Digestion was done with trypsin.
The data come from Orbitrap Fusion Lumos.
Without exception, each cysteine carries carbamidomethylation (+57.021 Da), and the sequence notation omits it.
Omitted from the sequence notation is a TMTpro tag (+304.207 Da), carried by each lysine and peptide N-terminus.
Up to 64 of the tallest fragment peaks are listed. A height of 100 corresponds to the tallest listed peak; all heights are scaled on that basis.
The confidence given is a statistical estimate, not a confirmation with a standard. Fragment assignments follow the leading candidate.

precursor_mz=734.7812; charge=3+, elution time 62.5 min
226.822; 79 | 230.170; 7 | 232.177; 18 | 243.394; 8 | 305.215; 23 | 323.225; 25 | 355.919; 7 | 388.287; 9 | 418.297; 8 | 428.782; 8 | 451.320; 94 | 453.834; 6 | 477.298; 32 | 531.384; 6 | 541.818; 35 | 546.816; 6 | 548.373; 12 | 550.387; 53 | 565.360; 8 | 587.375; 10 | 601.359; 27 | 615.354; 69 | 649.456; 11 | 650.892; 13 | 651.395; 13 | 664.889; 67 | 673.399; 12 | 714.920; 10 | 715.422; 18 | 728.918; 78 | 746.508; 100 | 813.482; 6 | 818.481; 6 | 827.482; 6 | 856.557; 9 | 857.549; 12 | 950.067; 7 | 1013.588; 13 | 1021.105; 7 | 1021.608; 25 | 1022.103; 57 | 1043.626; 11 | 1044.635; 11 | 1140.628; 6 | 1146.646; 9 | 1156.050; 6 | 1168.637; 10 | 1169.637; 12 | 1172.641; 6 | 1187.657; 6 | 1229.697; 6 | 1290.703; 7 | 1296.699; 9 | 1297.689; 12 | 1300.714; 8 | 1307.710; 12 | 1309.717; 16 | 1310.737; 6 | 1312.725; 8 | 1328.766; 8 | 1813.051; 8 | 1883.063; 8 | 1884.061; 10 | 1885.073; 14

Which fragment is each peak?
whole tag at 305.215 | y1 at 451.320 | b3(2+) at 477.298 | b4(2+) at 541.818 | y2 at 550.387 | b5(2+) at 615.354 | y3 at 649.456 | b6(2+) at 664.889 | b7(2+) at 728.918 | y4 at 746.508 | b5 at 1229.697 | b6 at 1328.766

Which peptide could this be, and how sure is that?
TKDQ(deam)FVQPVVK, 99%

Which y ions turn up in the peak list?
y1, y2, y3 and y4.

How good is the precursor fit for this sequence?
A theoretical m/z of 734.7820 puts the error at -1.1 ppm.

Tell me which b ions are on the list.
b3, b4, b5, b6 and b7.